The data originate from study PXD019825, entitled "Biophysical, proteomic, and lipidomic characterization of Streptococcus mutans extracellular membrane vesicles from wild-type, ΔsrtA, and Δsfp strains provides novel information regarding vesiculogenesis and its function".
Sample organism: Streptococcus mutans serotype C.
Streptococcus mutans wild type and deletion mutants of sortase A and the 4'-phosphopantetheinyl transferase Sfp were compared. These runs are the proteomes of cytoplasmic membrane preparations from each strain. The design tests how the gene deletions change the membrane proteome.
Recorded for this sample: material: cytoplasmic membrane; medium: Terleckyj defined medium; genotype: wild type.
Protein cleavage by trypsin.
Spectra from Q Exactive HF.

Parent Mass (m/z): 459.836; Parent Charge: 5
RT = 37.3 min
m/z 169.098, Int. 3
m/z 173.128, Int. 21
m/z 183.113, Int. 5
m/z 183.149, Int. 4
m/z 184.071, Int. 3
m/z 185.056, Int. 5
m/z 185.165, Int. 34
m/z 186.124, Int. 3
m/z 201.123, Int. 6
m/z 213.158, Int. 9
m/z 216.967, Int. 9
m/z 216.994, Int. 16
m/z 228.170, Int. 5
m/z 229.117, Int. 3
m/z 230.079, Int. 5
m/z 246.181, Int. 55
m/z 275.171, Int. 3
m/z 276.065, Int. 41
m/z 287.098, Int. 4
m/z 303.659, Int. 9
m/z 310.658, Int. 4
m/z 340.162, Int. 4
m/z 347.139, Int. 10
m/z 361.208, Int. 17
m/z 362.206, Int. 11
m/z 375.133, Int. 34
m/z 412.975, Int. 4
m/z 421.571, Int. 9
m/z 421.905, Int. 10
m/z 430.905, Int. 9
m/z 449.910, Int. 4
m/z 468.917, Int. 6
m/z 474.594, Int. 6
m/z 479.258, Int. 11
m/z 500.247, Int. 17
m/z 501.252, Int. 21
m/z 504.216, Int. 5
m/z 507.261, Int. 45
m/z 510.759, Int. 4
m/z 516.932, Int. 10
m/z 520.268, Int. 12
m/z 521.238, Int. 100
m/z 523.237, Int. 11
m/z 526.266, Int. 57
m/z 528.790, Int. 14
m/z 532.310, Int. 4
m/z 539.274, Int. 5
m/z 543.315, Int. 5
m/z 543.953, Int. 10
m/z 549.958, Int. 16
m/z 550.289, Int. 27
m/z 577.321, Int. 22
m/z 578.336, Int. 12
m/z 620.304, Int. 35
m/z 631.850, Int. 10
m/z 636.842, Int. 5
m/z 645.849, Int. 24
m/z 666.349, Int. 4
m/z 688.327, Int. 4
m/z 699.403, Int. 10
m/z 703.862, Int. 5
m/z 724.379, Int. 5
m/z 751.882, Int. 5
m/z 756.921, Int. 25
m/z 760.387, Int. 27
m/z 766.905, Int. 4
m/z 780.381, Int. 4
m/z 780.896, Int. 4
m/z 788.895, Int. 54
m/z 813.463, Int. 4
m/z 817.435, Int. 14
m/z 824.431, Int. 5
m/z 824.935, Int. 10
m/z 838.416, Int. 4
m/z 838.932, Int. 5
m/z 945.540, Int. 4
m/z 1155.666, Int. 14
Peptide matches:
1. EVRDTSLRVPHGGDGVVC[Carbamidomethyl]DVK (99%)
Mods: carbamidomethylation on C18
Bonds covered: 15 of 20
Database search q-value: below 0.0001
Order not shown by the fragments: E1-V2, R3-D4, T5-S6, L7-R8, V20-K21
Peak identities: 521.238 is y4, 526.266 is b15+++, 246.181 is y2, 788.895 is b15++, 507.261 is b14+++, 276.065 is C[Carbamidomethyl]D internal, 620.304 is y5, 375.133 is VC[Carbamidomethyl]D internal, 760.387 is b14++, 645.849 is b11++, 577.321 is b10++, 500.247 is b4, 361.208 is y3, 528.790 is b9++, 479.258 is b8++, 430.905 is b11+++, 201.123 is a2, 468.917 is b13+++, 504.216 is y4-NH3, 228.170 is y2-H2O, 230.079 is GGD internal, 636.842 is b11-H2O++, 838.932 is y16-H2O++, 287.098 is GGDG internal, 780.381 is b15-NH3++, 310.658 is y5++, 688.327 is b6, 449.910 is b12+++, 229.117 is b2